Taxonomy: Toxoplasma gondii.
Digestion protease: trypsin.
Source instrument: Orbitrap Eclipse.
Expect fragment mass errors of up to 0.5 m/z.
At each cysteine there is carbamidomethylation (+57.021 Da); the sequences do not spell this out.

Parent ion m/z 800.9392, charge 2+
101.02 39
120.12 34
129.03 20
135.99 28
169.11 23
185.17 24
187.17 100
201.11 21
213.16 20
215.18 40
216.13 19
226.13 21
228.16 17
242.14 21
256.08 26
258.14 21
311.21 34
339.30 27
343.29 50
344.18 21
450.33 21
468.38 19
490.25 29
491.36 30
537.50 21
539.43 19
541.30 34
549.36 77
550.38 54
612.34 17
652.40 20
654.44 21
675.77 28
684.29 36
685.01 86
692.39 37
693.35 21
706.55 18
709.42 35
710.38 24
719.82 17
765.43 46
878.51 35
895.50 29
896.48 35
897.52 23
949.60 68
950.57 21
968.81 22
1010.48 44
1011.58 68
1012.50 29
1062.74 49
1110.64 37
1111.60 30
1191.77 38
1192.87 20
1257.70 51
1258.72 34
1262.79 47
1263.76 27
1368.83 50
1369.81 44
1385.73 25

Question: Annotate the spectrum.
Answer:
549.36,y4
949.60,y8
1062.74,y9
1262.79,y11
765.43,y6
1191.77,y10
878.51,y7
120.12,Imm-F
1263.76,y11 13C
339.30,b4
169.11,b2
950.57,y8 13C
226.13,b3
450.33,y3
652.40,b7
1192.87,y10 13C
539.43,b6

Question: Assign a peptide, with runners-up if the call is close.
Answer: APGIAEIAITDVFQR (99%)

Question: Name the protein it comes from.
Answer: Peptidase M76 family protein (TGME49_257110, S8F3L5), residues 570 to 584.

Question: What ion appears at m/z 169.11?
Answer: m/z 169.11 is due to b2, that is, the first 2 residues (AP), charge 1+.

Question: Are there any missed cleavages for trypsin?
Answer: There are none.